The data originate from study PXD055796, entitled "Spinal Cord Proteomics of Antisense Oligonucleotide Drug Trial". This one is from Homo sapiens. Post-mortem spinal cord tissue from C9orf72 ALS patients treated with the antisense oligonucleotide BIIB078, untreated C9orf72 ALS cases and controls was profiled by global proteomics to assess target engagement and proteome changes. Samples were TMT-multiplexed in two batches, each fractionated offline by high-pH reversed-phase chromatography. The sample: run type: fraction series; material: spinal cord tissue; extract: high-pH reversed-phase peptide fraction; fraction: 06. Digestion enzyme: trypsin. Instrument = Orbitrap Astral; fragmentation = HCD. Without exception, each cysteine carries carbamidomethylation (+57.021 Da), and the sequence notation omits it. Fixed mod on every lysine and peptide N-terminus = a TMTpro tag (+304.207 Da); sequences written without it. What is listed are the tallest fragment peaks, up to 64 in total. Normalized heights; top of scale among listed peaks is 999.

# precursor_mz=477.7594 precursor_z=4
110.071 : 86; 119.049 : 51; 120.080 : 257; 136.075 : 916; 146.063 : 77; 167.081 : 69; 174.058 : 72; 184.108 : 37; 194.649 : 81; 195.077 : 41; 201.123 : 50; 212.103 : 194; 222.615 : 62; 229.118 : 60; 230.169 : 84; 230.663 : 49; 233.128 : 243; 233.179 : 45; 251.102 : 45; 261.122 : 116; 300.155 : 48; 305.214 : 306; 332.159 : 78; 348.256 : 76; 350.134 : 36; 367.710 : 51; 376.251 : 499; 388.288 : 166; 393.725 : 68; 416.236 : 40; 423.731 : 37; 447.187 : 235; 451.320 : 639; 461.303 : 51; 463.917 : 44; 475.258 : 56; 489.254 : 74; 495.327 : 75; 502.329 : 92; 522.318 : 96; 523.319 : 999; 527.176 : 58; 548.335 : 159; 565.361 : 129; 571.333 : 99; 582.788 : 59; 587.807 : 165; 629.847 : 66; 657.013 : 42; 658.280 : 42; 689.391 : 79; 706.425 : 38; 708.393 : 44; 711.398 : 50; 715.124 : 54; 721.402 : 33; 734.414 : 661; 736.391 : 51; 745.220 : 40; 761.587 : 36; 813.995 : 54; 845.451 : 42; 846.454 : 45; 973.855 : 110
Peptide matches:
* AFPNPYADYNK: 99%
PTMs: only the fixed ones
Mass error: +0.5 ppm
Explained intensity: 69%
Backbone bonds with an ion: 5 of 10
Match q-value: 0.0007
Order taken from the database: P3-N4, P5-Y9
Labelled peaks:
| m/z | ion |
|---|---|
| 120.080 | imm(F) |
| 136.075 | imm(Y) |
| 184.108 | PN-28 internal |
| 212.103 | PN internal |
| 233.128 | PY-28 internal |
| 261.122 | PY internal |
| 305.214 | intact tag |
| 332.159 | PYA internal |
| 348.256 | a1 |
| 350.134 | YAD internal |
| 376.251 | b1 |
| 447.187 | PYAD internal |
| 451.320 | y1 |
| 495.327 | a2 |
| 523.319 | b2 |
| 548.335 | y2-17 |
| 565.361 | y2 |
| 587.807 | y7^2 |
| 658.280 | PNPYAD internal |
| 711.398 | y3-17 |
| 734.414 | b4 |